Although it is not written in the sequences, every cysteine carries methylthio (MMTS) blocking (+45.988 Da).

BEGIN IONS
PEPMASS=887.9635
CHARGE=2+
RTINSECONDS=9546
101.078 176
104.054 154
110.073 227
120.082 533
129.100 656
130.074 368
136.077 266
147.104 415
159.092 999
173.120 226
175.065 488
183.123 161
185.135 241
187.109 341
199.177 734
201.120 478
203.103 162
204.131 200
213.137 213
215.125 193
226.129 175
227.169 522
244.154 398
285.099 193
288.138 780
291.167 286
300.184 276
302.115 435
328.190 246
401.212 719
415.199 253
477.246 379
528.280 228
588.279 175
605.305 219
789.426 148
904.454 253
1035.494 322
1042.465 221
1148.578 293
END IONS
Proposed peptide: ILWDVLMDAIQWSGK (prob. 99%)
Modifications: none | Monoisotopic mass: 1773.9124 Da | Precursor error: +0.0 ppm | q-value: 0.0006 | Protein match: W2 domain-containing protein (KY290_025832, A0ABQ7UUQ0) | Location: 294-308 | Residues the ladder does not order: I1-D4, A9-I10, S13-K15
Fragment ions:
104.054	immonium M
159.092	immonium W
187.109	y2-17
291.167	y3
328.190	int. DVL
415.199	int. LWD
477.246	y4
528.280	b4
588.279	y5-17
605.305	y5
789.426	y7
904.454	y8
1035.494	y9
1148.578	y10

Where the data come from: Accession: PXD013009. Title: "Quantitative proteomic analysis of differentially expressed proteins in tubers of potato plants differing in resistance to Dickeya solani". The sample originates from Solanum tuberosum. Recorded for this sample: material: tuber tissue. Protease: trypsin. Source instrument: Q Exactive.